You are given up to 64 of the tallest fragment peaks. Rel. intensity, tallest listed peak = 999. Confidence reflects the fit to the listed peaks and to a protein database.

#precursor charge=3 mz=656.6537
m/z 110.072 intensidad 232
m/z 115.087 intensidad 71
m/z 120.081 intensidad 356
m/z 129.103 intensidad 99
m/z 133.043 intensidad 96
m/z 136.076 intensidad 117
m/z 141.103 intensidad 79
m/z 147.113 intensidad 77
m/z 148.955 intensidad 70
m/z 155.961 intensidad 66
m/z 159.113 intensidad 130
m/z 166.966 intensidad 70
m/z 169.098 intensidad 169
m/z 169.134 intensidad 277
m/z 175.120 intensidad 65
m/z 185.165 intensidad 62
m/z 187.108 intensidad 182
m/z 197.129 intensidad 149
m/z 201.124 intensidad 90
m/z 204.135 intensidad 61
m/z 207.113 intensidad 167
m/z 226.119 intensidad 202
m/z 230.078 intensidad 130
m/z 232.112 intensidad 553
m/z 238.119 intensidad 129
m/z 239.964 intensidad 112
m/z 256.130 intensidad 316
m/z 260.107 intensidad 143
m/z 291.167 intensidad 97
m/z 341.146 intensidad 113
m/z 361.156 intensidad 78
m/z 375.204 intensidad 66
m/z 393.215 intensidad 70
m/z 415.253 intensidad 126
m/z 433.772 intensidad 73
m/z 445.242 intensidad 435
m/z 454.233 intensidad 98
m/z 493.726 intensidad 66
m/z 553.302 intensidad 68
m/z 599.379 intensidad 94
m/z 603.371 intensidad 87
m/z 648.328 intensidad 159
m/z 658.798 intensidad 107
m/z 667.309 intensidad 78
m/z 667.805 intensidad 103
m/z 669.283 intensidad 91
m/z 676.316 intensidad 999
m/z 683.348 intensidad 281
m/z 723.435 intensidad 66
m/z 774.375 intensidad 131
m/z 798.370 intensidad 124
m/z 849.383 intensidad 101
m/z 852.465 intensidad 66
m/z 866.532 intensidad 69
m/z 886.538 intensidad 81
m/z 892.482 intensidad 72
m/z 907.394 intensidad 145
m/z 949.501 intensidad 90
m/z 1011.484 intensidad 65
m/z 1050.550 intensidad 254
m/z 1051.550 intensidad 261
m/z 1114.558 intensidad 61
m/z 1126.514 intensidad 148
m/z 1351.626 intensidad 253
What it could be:
1. VSSFPVPQDNVDTHPGSGK 99%
Elemental formula: C85H130N24O30 | Share of listed intensity explained: 55% | Protein's organism: Homo sapiens | Measured neutral mass: 1966.939 Da | Stretches of unproven order: V1-S2, S3-F4, P5-V6, P7-Q8, N10-V11, T13-H14, P15-G16
Ions assigned:
m/z 110.072 intensidad 232 "immonium H"
m/z 115.087 intensidad 71 "none"
m/z 120.081 intensidad 356 "immonium F"
m/z 129.103 intensidad 99 "y_1-H2O+"
m/z 133.043 intensidad 96 "none"
m/z 136.076 intensidad 117 "none"
m/z 141.103 intensidad 79 "none"
m/z 147.113 intensidad 77 "y_1+"
m/z 148.955 intensidad 70 "none"
m/z 155.961 intensidad 66 "none"
m/z 159.113 intensidad 130 "a_2+"
m/z 166.966 intensidad 70 "none"
m/z 169.098 intensidad 169 "b_2-H2O+"
m/z 169.134 intensidad 277 "internal PV-CO"
m/z 175.120 intensidad 65 "none"
m/z 185.165 intensidad 62 "none"
m/z 187.108 intensidad 182 "b_2+"
m/z 197.129 intensidad 149 "internal PV"
m/z 201.124 intensidad 90 "none"
m/z 204.135 intensidad 61 "y_2+"
m/z 207.113 intensidad 167 "none"
m/z 226.119 intensidad 202 "internal PQ"
m/z 230.078 intensidad 130 "internal DN"
m/z 232.112 intensidad 553 "none"
m/z 238.119 intensidad 129 "none"
m/z 239.964 intensidad 112 "none"
m/z 256.130 intensidad 316 "b_3-H2O+"
m/z 260.107 intensidad 143 "none"
m/z 291.167 intensidad 97 "y_3+"
m/z 341.146 intensidad 113 "internal PQD"
m/z 361.156 intensidad 78 "none"
m/z 375.204 intensidad 66 "none"
m/z 393.215 intensidad 70 "none"
m/z 415.253 intensidad 126 "none"
m/z 433.772 intensidad 73 "none"
m/z 445.242 intensidad 435 "y_5+"
m/z 454.233 intensidad 98 "none"
m/z 493.726 intensidad 66 "none"
m/z 553.302 intensidad 68 "none"
m/z 599.379 intensidad 94 "none"
m/z 603.371 intensidad 87 "none"
m/z 648.328 intensidad 159 "none"
m/z 658.798 intensidad 107 "none"
m/z 667.309 intensidad 78 "y_13-H2O++"
m/z 667.805 intensidad 103 "y_13-NH3++"
m/z 669.283 intensidad 91 "internal PQDNVD"
m/z 676.316 intensidad 999 "y_13++"
m/z 683.348 intensidad 281 "y_7+"
m/z 723.435 intensidad 66 "none"
m/z 774.375 intensidad 131 "y_15++"
m/z 798.370 intensidad 124 "y_8+"
m/z 849.383 intensidad 101 "none"
m/z 852.465 intensidad 66 "none"
m/z 866.532 intensidad 69 "none"
m/z 886.538 intensidad 81 "none"
m/z 892.482 intensidad 72 "none"
m/z 907.394 intensidad 145 "none"
m/z 949.501 intensidad 90 "none"
m/z 1011.484 intensidad 65 "y_10+"
m/z 1050.550 intensidad 254 "none"
m/z 1051.550 intensidad 261 "none"
m/z 1114.558 intensidad 61 "none"
m/z 1126.514 intensidad 148 "y_11+"
m/z 1351.626 intensidad 253 "y_13+"

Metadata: Sample organism: Homo sapiens. The sample: material: cultured cells; method: SILAC triplex (light, medium, heavy), Q Exactive HCD DDA; mixed cell types: embryonic stem cells, embryonic stem cell-derived MSC, bone marrow-derived MSC; extract: cytosolic protein fraction; fraction: 4. Fragment ions were generated by HCD.